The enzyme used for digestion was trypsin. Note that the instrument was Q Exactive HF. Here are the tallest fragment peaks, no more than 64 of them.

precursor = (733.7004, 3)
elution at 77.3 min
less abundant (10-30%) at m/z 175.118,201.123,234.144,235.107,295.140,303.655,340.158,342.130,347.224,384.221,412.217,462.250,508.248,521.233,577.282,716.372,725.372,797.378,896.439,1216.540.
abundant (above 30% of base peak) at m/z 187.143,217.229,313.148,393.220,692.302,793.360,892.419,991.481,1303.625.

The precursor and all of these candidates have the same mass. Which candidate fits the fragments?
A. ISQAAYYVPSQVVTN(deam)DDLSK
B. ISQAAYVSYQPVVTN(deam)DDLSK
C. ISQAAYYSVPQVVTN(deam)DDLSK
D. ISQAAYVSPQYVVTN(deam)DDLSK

Option A, ISQAAYYVPSQVVTN(deam)DDLSK.

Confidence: 99%
Assignments:
ion	m/z
y2	234.144
y3	347.224
y4	462.250
y5	577.282
y6	692.302
y7	793.360
y8	892.419
y9	991.481
y12	1303.625
b2	201.123
b7	797.378
b8	896.439
int AY	235.107
int PSQ-H2O	295.140
int PSQ	313.148
int VPSQ	412.217